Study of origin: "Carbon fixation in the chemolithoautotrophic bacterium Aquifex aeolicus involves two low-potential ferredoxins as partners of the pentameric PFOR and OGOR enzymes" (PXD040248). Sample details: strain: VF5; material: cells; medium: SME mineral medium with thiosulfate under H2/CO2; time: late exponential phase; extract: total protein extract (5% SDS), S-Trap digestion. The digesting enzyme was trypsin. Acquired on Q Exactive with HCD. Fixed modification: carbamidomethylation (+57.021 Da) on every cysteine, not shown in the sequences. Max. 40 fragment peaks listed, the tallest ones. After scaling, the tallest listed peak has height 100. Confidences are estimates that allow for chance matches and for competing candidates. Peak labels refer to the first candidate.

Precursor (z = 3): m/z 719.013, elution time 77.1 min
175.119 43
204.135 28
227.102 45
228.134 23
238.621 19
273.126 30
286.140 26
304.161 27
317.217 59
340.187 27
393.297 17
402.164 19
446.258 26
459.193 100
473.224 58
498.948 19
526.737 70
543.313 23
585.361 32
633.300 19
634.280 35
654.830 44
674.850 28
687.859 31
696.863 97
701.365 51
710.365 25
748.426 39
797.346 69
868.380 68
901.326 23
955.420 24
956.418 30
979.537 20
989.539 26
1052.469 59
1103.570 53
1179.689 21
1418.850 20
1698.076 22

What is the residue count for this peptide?
Peptide length = 19 residues.

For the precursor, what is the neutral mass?
Neutral mass: 2154.017 Da; formula: (m/z − 1.00728) × 3.

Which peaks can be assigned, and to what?
175.119 = y1 +R | 304.161 = y2 +E | 634.280 = y5 +SQD | 797.346 = y6 +Y | 868.380 = y7 +A | 955.420 = y8 +S | 1052.469 = y9 +P | 526.737 = y9++ | 585.361 = b5 | 748.426 = b6 +Y | 989.539 = b9 +PSG | 1103.570 = b10 +N | 402.164 = y3-NH3

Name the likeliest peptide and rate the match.
KITEIYPSGNPSAYSQDER, probability 99%

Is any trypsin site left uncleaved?
No cut occurred after K1, so the count is 1.

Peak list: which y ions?
y1, y2, y5, y6, y7, y8 and y9.

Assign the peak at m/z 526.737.
The peak at m/z 526.737 is assigned to y9++, which represents the last 9 residues (PSAYSQDER), charge 2+.

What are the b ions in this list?
b5, b6, b9 and b10.